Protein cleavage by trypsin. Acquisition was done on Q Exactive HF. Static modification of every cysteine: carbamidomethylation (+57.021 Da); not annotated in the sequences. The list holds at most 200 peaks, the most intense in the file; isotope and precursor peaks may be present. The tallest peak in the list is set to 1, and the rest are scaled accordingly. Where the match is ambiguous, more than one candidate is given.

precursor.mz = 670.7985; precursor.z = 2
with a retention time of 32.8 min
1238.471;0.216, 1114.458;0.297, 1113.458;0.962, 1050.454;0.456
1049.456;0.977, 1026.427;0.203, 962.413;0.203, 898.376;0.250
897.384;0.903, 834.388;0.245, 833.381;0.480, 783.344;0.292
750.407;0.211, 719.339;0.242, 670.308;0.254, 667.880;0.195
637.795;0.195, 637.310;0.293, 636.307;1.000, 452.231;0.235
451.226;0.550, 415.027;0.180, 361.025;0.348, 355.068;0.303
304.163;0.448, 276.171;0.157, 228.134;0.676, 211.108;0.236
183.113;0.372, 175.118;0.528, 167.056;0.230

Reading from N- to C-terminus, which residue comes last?
Arginine (R)

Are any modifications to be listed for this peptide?
Yes. Mods: oxidation on M6.

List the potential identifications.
{"INSENM[Oxidation]GQFER": 0.99}

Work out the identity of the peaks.
636.31 is y5; 1049.46 is y9-CH4SO; 1113.46 is y9; 897.38 is y7; 228.13 is b2; 451.23 is y3; 175.12 is y1; 1050.45 is y9-CH4SO M+1; 304.16 is y2; 1114.46 is y9 M+1; 637.31 is y5 M+1; 783.34 is y6; 211.11 is b2-NH3; 452.23 is y3 M+1; 1026.43 is y8

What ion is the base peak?
Ion: y5. m/z: 636.307. Corresponds to the last 5 residues (GQFER), charge 1+.

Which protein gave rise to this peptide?
FeS cluster formation protein (BATR1942_14250, A0ABM5M0W1), residues 204 to 214.

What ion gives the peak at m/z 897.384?
The peak at m/z 897.384 is y7: the last 7 residues (NMGQFER), charge 1+.

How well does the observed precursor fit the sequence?
From the calculated m/z, 670.7986, an error of -0.2 ppm follows.